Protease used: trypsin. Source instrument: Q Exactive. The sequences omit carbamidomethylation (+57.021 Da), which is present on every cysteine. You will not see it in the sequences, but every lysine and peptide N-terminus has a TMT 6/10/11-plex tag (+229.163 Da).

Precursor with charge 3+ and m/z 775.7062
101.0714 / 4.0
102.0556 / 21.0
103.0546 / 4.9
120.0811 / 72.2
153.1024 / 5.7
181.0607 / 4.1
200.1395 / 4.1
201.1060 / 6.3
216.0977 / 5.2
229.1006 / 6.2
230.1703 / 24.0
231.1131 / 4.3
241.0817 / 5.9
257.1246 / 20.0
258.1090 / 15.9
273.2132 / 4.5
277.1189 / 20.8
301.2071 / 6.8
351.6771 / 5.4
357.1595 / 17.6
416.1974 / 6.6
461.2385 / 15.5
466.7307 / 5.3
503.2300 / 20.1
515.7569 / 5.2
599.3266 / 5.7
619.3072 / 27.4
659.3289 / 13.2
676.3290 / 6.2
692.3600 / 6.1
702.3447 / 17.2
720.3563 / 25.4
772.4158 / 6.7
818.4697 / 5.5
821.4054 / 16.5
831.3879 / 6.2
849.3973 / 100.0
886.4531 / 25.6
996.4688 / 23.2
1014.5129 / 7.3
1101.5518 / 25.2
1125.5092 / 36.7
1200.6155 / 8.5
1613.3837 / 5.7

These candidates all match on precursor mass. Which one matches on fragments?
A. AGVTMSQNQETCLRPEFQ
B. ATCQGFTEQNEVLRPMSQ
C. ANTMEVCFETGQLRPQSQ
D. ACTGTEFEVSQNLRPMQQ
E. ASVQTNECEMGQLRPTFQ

D

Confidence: firm
Explained peaks: immonium Q (101.07), immonium E (102.06), immonium F (120.08), PM-CO internal (201.11), SQ internal (216.10), PM internal (229.10), whole tag (230.17), y_2-H2O (257.12), y_2-NH3 (258.11), a_1 (273.21), EF internal (277.12), b_1 (301.21), PMQ internal (357.16), b_2 (461.24), y_4 (503.23), b_4 (619.31), y_5 (659.33), a_5 (692.36), b_5-H2O (702.34), b_5 (720.36), y_6 (772.42), a_6 (821.41), b_6-H2O (831.39), b_6 (849.40), y_7 (886.45), b_7 (996.47), y_8 (1014.51), y_9 (1101.55), b_8 (1125.51), y_10 (1200.62)